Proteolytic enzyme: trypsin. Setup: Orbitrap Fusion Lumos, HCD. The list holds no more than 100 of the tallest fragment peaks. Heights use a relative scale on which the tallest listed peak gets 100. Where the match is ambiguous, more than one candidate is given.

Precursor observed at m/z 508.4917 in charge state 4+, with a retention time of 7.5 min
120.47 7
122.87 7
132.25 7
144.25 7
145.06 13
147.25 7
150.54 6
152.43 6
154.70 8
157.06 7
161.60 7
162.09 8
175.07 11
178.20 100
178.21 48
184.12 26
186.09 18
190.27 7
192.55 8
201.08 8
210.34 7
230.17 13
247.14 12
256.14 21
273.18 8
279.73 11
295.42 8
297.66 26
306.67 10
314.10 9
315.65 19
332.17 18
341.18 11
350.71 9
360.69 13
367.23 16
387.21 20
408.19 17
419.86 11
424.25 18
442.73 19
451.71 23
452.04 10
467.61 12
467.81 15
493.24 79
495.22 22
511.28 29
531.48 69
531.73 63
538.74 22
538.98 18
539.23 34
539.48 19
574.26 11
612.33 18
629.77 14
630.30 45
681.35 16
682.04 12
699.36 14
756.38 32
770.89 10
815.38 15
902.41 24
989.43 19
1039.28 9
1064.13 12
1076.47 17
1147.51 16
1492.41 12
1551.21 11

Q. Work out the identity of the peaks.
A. 145.06: internal GS, 157.06: internal SS-H2O, 175.07: internal SS, 184.12: b1++, 186.09: internal GQ, 230.17: intact tag, 247.14: b3-H2O++, 256.14: b3++, 297.66: b4-H2O++, 306.67: b4++, 315.65: y6++, 341.18: b5-H2O++, 367.23: b1, 408.19: y8++, 424.25: b2, 442.73: b7++, 451.71: y9++, 493.24: y5, 495.22: y10++, 511.28: b3, 538.74: y11++, 574.26: y12++, 612.33: b4, 629.77: y13-NH3++, 630.30: y6, 681.35: b5-H2O, 699.36: b5, 756.38: b6, 815.38: y8, 902.41: y9, 989.43: y10, 1076.47: y11, 1147.51: y12

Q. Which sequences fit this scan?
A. {"(+229.16)-HGSTSGQASSSGQHGSSSR": 0.99}